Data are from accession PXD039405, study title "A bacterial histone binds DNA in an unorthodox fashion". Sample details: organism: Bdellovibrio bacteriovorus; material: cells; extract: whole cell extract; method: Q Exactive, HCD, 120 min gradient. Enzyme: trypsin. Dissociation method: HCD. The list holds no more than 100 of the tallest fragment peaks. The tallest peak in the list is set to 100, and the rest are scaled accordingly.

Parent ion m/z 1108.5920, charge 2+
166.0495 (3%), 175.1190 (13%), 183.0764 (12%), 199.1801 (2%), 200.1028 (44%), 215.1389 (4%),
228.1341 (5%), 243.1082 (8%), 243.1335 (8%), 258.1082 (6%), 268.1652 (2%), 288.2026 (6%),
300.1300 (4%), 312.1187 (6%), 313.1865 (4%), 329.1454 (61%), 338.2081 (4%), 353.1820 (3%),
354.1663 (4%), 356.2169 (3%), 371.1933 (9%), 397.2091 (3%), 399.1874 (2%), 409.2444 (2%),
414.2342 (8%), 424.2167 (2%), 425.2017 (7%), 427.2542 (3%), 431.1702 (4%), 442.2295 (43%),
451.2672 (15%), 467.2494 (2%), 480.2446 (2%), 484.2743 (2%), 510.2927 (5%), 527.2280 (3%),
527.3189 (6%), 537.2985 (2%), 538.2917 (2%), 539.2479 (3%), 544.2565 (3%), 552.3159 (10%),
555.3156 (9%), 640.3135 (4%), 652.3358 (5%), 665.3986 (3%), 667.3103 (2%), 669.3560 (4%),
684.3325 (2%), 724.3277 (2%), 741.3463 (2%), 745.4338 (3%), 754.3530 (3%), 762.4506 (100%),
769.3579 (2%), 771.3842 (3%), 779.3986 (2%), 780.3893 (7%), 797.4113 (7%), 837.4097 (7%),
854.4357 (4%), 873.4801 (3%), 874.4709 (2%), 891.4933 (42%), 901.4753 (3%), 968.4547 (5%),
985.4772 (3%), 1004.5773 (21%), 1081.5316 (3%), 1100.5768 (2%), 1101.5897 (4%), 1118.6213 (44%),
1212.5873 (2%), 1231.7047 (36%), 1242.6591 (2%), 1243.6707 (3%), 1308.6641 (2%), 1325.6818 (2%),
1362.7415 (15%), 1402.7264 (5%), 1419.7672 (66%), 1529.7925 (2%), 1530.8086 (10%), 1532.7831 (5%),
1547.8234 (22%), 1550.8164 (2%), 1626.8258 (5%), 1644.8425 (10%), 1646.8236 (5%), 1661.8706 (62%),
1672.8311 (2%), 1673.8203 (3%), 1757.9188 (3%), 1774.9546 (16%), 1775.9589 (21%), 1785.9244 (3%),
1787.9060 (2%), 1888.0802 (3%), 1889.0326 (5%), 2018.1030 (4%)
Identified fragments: 175.1190 y1+; 183.0764 b2-NH3+; 200.1028 b2+; 215.1389 int LT; 228.1341 int IN; 243.1082 int NQ; 243.1335 int EL; 258.1082 int QE; 288.2026 y2+; 300.1300 int NQG; 312.1187 b3-NH3+; 329.1454 b3+; 338.2081 int ELI-H2O; 353.1820 int QEL-H2O; 356.2169 int ELI; 371.1933 int QEL; 414.2342 a4+; 424.2167 b4-H2O+; 425.2017 b4-NH3+; 431.1702 int NQGM; 442.2295 b4+; 451.2672 y3+; 484.2743 int QELI; 527.3189 a5+; 537.2985 b5-H2O+; 538.2917 b5-NH3+; 552.3159 y4+; 555.3156 b5+; 652.3358 b6-NH3+; 665.3986 y5+; 669.3560 b6+; 762.4506 y6+; 779.3986 b7-H2O+; 780.3893 b7-NH3+; 797.4113 b7+; 837.4097 b8-NH3+; 854.4357 b8+; 873.4801 y7-H2O+; 874.4709 y7-NH3+; 891.4933 y7+; 968.4547 b9-NH3+; 985.4772 b9+; 1004.5773 y8+; 1081.5316 b10-NH3+; 1101.5897 y9-NH3+; 1118.6213 y9+; 1231.7047 y10+; 1308.6641 b12-NH3+; 1325.6818 b12+; 1362.7415 y11+; 1419.7672 y12+; 1530.8086 y13-NH3+; 1547.8234 y13+; 1644.8425 y14-NH3+; 1661.8706 y14+; 1757.9188 y15-NH3+; 1774.9546 y15+; 1775.9589 y15+ M+1
Match: AQELINQGMLNIEPLTYIR
Estimated confidence: confident
Mass error: +1.1 ppm
Bonds covered: 17 of 18
Measured neutral mass: 2215.169 Da